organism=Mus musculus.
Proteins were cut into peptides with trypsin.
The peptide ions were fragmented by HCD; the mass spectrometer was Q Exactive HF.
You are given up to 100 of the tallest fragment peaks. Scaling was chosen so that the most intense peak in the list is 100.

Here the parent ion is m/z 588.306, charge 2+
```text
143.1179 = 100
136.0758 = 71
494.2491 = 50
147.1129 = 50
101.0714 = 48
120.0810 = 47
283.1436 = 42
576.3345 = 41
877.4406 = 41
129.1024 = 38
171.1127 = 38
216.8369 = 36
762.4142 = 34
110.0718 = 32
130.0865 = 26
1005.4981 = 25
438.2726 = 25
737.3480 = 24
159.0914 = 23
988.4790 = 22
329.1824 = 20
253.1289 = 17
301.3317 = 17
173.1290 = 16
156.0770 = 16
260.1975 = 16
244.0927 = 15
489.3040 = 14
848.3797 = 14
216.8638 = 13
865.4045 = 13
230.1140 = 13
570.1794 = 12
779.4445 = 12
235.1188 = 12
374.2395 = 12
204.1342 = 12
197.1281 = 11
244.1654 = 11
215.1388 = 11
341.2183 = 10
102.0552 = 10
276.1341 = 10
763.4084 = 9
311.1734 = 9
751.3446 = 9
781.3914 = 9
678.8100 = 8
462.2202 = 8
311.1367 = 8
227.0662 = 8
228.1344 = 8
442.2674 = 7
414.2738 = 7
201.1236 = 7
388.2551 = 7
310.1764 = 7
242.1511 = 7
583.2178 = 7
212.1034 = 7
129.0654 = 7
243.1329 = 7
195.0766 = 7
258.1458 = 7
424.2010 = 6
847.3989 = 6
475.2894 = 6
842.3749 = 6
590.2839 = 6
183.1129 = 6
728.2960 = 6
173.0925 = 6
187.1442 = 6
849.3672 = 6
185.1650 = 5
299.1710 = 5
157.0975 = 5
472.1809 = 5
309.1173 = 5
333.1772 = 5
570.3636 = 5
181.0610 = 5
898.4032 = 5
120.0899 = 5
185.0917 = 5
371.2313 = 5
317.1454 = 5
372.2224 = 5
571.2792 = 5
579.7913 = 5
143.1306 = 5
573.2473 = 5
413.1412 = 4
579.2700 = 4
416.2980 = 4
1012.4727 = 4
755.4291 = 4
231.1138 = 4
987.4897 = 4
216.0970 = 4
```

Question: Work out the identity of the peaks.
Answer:
ion	m/z
immonium Q	101.0714
y1-H2O	129.1024
y1-NH3	130.0865
a2	143.1179
y1	147.1129
immonium W	159.0914
b2	171.1127
y2	260.1975
b3	299.1710
int(STQ)	317.1454
y3-NH3	371.2313
y3	388.2551
y4	489.3040
y8-H2O++	494.2491
y5	576.3345
p-NH3++	579.7913
y6	762.4142
y7	877.4406
b8-H2O	898.4032
y8-H2O	987.4897
y8-NH3	988.4790
y8	1005.4981
b9-NH3	1012.4727

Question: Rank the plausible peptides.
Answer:
1. AVQDWSTQIK: near certain

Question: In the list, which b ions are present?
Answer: b2 and b3.

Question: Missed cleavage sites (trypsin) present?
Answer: No, none.